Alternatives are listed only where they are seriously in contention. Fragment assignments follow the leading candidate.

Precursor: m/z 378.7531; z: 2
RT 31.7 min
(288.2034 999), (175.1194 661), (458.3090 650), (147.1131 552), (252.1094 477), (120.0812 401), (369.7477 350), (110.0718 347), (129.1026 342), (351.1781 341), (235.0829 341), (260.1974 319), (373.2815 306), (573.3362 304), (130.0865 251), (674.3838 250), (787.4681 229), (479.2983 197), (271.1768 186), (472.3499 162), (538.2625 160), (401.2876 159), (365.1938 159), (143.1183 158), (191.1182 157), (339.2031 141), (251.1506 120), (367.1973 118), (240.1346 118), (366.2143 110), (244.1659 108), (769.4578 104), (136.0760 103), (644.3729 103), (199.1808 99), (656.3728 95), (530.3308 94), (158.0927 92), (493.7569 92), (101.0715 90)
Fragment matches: y1 = 147.11, y2 = 260.20, y3 = 373.28, y4 = 472.35, y1-H2O = 129.10, y1-NH3 = 130.09, b4-H2O = 366.21, b4-NH3 = 367.20, b5-H2O = 479.30, a1 = 101.07, a2 = 158.09, prec-H2O(2+) = 369.75
Ranking:
1. QGVVLLK, secure
Monoisotopic mass: 755.4905 Da
Intensity explained: 29%
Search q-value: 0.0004
Source protein: Caspase-1 (Casp1, P29452)
Measured neutral mass: 755.492 Da
Order taken from the database: Q1-V3

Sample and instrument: The sample under study is from Mus musculus. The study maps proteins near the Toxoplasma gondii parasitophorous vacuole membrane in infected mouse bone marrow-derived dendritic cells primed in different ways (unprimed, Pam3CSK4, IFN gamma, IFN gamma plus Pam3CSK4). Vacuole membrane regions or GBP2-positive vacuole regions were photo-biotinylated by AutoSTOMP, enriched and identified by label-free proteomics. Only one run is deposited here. The sample: strain: T. gondii ME49 expressing GFP and luciferase; material: bone marrow-derived dendritic cells; treatment: Toxoplasma gondii infection; time: 2 h post-infection. Proteolysis was carried out with trypsin. The peptide ions were fragmented by HCD; the mass spectrometer was Q Exactive HF.